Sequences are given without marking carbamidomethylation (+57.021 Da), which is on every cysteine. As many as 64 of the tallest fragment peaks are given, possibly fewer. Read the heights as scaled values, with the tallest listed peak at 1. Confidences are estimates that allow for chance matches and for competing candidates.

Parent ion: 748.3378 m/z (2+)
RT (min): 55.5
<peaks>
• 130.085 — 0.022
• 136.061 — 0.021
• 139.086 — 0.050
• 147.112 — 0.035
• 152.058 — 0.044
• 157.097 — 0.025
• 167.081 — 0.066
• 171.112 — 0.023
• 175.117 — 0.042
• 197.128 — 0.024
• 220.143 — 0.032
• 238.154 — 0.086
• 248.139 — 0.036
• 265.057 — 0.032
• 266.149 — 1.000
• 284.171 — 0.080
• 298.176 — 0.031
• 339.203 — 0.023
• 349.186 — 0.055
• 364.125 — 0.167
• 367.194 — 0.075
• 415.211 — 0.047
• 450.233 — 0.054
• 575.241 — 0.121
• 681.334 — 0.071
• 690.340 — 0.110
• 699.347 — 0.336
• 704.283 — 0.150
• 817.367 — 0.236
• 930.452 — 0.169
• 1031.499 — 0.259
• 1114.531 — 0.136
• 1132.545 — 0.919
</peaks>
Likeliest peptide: S[Phospho]PVTTLLECMHK - almost certain
Modified residues: phosphorylation on S1; Elemental formula: C60H103N16O22PS2; Monoisotopic mass: 1494.6612 Da; Precursor mass error: -0.1 ppm; Bond coverage: 10 of 11; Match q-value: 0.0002; From protein: Double-stranded RNA-specific adenosine deaminase (ADAR, P55265); Location: 614-625; Neutral mass: 1494.661 Da; Residues the ladder does not order: S1-P2
Peak assignments:
130.09 y1-NH3
147.11 y1
167.08 b2-H3PO4
197.13 internal PV
265.06 b2
266.15 b3-H3PO4
284.17 y2
298.18 internal PVT
364.13 b3
367.19 b4-H3PO4
415.21 y3
575.24 y4
699.35 parent-H3PO4(2+)
704.28 y5
817.37 y6
930.45 y7
1031.50 y8
1114.53 b10-H3PO4
1132.55 y9

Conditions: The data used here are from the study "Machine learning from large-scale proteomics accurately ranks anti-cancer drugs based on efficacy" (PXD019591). The sample comes from Homo sapiens. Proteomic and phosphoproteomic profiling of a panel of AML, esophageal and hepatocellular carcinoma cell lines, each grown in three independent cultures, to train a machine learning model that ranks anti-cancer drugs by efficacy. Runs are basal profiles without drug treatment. Proteins were cut into peptides with trypsin. Which instrument? Q Exactive Plus.